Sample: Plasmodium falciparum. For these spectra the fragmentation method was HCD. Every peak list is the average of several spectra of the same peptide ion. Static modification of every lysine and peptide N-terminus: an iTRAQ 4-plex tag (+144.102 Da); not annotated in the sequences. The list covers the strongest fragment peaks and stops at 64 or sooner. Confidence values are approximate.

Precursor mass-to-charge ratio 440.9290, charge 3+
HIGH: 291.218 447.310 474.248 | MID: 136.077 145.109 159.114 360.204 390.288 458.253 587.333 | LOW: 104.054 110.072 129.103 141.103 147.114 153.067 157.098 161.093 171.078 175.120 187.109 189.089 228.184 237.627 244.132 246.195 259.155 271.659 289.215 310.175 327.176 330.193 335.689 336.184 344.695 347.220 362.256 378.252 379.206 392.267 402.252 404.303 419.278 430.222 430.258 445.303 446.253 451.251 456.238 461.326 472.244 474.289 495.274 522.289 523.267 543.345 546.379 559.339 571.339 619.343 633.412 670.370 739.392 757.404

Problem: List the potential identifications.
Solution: NTNITSVGVK (0.99)

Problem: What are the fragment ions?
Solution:
mz,ion
129.103,VG-CO internal
145.109,whole tag
157.098,VG internal
159.114,SV-CO internal
161.093,TS-CO internal
171.078,TS-H2O internal
187.109,SV internal
189.089,TS internal
244.132,SVG internal
259.155,b_1
291.218,y_1
360.204,b_2
390.288,y_2
446.253,a_3
447.310,y_3
456.238,b_3-H2O
474.248,b_3
546.379,y_4
559.339,a_4
587.333,b_4
633.412,y_5
670.370,b_5-H2O
757.404,b_6-H2O

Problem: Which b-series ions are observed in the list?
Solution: b1, b2, b3 and b4.

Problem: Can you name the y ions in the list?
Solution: y1, y2, y3, y4 and y5.

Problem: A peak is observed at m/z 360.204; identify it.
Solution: The m/z 360.204 peak is b_2, meaning the first 2 residues (NT), charge 1+.